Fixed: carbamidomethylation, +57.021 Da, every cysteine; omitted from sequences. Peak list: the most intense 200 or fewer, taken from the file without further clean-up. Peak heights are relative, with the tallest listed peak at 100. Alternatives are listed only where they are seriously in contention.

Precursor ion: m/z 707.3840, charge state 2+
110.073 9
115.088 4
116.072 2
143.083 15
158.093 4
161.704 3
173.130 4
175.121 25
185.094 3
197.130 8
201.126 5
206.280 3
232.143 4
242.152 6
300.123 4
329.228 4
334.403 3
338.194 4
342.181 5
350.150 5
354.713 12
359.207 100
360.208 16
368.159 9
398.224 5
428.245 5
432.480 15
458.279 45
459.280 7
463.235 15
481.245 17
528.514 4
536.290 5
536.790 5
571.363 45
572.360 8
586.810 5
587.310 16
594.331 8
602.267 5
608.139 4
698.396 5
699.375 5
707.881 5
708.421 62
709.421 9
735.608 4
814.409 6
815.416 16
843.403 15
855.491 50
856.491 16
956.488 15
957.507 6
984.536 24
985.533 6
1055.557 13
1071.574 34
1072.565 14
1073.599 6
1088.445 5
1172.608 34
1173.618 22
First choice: AAVTSEFHLVPSR
Certainty: 0.99
PTMs: none; Chemical formula: C63H100N18O19; Precursor error: +8.6 ppm; Cleavages seen: 10 of 12; From protein: Nectin-4 (NECTIN4, Q96NY8); Position in protein: 202-214; Observed mass: 1412.753 Da
What each peak is: 175.12 = y1+ | 359.21 = y3+ | 458.28 = y4+ | 571.36 = y5+ | 354.71 = y6++ | 855.49 = y7+ | 428.25 = y7++ | 984.54 = y8+ | 1071.57 = y9+ | 536.29 = y9++ | 1172.61 = y10+ | 586.81 = y10++ | 143.08 = b2+ | 242.15 = b3+ | 843.40 = b8+ | 956.49 = b9+ | 1055.56 = b10+ | 158.09 = y1-NH3+ | 342.18 = y3-NH3+ | 115.09 = a2+ | 815.42 = a8+ | 173.13 = internal VT-CO | 185.09 = internal PS | 197.13 = internal VP | 201.13 = internal VT | 398.22 = internal FHL | 110.07 = imm(H) | 360.21 = y3+ M+1 | 459.28 = y4+ M+1 | 536.79 = y9++ M+1 | 856.49 = y7+ M+1 | 985.53 = y8+ M+1 | 1173.62 = y10+ M+1

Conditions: The biological material was derived from Homo sapiens. The data were collected using HCD fragmentation.